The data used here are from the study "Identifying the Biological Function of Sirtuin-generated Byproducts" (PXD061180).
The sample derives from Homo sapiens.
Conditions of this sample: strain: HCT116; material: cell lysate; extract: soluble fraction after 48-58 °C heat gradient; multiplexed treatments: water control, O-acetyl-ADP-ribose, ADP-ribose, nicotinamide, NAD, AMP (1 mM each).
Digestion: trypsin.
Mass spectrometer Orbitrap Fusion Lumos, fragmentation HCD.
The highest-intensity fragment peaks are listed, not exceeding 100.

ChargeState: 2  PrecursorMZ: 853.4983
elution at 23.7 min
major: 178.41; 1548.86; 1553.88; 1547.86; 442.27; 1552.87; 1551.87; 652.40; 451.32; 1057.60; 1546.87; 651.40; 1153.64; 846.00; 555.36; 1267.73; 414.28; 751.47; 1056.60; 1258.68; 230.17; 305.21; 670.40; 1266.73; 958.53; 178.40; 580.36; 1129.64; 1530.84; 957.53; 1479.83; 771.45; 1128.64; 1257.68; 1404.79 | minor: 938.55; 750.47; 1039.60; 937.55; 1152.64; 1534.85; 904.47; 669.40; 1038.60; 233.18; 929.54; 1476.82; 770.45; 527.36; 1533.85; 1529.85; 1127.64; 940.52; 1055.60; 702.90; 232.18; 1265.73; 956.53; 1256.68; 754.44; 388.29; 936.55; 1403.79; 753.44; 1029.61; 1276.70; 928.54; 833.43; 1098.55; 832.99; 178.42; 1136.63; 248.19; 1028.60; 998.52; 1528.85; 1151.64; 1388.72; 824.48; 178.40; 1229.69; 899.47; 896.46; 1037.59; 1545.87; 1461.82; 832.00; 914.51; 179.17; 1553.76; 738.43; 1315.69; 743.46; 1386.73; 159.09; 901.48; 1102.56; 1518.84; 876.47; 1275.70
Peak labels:
y1	451.32
y2	580.36
y3	651.40
y4	750.47
y5	936.55
y6	1037.59
y7	1151.64
b1	442.27
b2	555.36
b3	669.40
b4	770.45
b5	956.53
b6	1055.60
a1	414.28
a2	527.36
a5	928.54
Imm-W	159.09
intact tag	305.21
Plausible peptides:
#1 (tmtpro)-HINTWVAEK(tmtpro) (almost certain, 99%)
Molecular formula: C66[13C]14H126N16[15N]4O20 | Monoisotopic mass: 1704.9808 Da | Explained intensity: 19% | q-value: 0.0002 | From protein: Serpin B6 (SERPINB6, P35237) | Protein positions: 133-141 | Measured neutral mass: 1704.982 Da | Order not shown by the fragments: none